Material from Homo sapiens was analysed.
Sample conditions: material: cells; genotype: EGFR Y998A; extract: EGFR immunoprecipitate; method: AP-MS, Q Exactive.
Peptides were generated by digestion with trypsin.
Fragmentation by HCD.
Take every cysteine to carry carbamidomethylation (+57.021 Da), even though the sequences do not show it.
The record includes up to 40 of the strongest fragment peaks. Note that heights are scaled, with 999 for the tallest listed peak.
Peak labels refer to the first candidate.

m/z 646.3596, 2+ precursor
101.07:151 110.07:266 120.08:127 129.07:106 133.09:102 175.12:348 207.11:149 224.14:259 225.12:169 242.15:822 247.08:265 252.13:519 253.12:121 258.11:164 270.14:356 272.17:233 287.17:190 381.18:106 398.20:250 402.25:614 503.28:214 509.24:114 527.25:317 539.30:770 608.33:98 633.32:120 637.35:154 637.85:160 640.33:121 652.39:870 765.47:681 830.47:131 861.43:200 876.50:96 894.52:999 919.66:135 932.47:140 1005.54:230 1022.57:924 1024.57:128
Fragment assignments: 175.12 = y1+ +R; 402.25 = y4+ +GAV; 539.30 = y5+ +H; 652.39 = y6+ +L; 765.47 = y7+ +I; 894.52 = y8+ +E; 1022.57 = y9+ +Q; 270.14 = b2+ +(ac)-NL; 398.20 = b3+ +Q; 527.25 = b4+ +E; 640.33 = b5+ +I; 876.50 = y8-H2O+; 1005.54 = y9-NH3+; 503.28 = y9-NH3++; 252.13 = b2-H2O+; 253.12 = b2-NH3+; 381.18 = b3-NH3+; 509.24 = b4-H2O+; 129.07 = a1+; 242.15 = a2+; 637.35 = p-H2O++; 637.85 = p-NH3++; 258.11 = int(QE); 101.07 = immonium Q; 110.07 = immonium H
Best hit: (ac)-NLQEILHGAVR, 0.99
Theoretical neutral mass: 1290.7044 Da; Mass error: +0.2 ppm; Share of listed intensity explained: 79%; Backbone bonds with an ion: 7 of 10; Protein: Epidermal growth factor receptor (EGFR, P00533); Organism: Homo sapiens; Observed mass: 1290.705 Da